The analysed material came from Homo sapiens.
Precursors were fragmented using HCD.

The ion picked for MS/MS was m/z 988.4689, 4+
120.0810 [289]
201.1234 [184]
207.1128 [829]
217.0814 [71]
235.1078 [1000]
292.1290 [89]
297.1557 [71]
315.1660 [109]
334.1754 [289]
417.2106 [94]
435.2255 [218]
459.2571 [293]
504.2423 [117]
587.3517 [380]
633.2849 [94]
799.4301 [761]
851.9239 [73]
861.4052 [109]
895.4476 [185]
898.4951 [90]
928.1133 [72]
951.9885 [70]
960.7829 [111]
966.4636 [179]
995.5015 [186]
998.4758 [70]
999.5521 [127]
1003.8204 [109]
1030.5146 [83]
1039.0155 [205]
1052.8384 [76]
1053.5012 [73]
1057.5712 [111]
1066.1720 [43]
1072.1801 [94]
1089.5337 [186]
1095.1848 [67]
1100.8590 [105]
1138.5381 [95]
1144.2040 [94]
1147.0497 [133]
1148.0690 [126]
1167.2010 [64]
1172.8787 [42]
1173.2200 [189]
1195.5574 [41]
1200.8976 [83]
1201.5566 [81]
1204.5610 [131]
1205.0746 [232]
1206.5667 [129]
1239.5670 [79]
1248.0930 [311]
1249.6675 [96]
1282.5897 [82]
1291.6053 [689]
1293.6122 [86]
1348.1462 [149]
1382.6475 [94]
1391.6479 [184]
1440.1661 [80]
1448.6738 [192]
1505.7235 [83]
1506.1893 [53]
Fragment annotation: y5 (459.26), y6 +K (587.35), y8 +PD (799.43), y9 +V (898.50), y10 +T (999.55), y12 +HL (1249.67), y16(2+) (851.92), y17(2+) +S (895.45), y18(2+) +L (951.99), y19(2+) +S (995.50), y20(2+) +S (1039.02), y21(2+) +T (1089.53), y22(2+) +D (1147.05), y23(2+) +D (1204.56), y24(2+) +S (1248.09), y25(2+) +S (1291.61), y25(3+) (861.41), y26(2+) +L (1348.15), y27(2+) +S (1391.65), y27(3+) (928.11), y28(2+) +N (1448.67), y29(3+) +L (1003.82), y30(3+) +F (1052.84), y32(3+) +SG (1100.86), y34(3+) +SE (1172.88), y35(3+) +T (1206.57), y36(3+) +V (1239.57), b2 +SF (235.11), b3 +V (334.18), b4 +T (435.23), y20-NH3(2+) (1030.51), y22-NH3(2+) (1138.54), y23-H2O(2+) (1195.56), y25-H2O(2+) (1282.59), y27-H2O(2+) (1382.65), y28-NH3(2+) (1440.17), b4-H2O (417.21), b5-H2O (504.24), b6-H2O (633.28), a2 (207.11), internal-VT (201.12), internal-SE (217.08), internal-SGF (292.13), internal-LNS-H2O (297.16), internal-LNS (315.17), imm(F) (120.08)
Sequence: SFVTSESGFLNSLSSDDTSSLSSNHDHLTVPDKPAGSK
Assignment confidence: almost certain
Elemental formula: C167H260N46O65; Order not shown by the fragments: S1-F2, S5-E6, S7-G8, S23-D26, H27-L28, P31-D32, P34-K38